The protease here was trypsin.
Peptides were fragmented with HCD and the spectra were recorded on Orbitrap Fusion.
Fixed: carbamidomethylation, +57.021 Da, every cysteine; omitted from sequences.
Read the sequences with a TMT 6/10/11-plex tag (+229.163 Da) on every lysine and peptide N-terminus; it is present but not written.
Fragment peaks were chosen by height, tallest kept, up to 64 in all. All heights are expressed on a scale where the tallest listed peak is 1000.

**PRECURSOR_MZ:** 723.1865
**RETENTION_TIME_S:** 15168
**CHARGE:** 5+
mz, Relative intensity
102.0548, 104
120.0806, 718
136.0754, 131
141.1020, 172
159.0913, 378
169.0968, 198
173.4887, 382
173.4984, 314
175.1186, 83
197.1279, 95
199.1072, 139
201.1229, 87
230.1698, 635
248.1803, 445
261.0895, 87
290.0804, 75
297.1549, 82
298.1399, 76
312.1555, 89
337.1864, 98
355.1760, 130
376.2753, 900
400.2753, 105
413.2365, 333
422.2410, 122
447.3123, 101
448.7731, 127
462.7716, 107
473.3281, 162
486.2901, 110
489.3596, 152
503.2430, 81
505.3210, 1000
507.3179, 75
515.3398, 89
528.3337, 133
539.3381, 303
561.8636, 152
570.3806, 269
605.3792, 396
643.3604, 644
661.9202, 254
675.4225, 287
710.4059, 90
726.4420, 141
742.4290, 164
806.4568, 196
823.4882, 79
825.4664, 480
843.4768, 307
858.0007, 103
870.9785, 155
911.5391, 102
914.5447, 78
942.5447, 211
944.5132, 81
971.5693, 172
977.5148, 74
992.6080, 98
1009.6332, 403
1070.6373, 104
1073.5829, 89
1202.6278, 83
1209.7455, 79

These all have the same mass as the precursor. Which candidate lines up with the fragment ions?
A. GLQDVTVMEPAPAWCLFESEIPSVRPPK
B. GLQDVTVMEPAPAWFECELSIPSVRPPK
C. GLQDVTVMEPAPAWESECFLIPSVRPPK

Answer: B

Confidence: 99%
Fragment assignments: 102.05 = imm E, 120.08 = imm F, 141.10 = internal PA-CO, 159.09 = imm W, 169.10 = internal PA, 201.12 = internal VT, 230.17 = tag ion, 261.09 = internal ME, 290.08 = internal EC, 298.14 = internal EPA, 337.19 = internal PAPA, 355.18 = internal PAW, 376.28 = y1, 400.28 = b2, 473.33 = y2, 505.32 = y7++, 528.33 = b3, 561.86 = y8++, 570.38 = y3, 605.38 = y9++, 643.36 = b4, 661.92 = y10++, 726.44 = y11++, 742.43 = b5, 806.46 = y12++, 825.47 = b6-H2O, 843.48 = b6, 870.98 = y13++, 914.54 = a7, 942.54 = b7, 944.51 = y14++, 992.61 = y7-NH3, 1009.63 = y7, 1073.58 = b8, 1202.63 = b9, 1209.75 = y9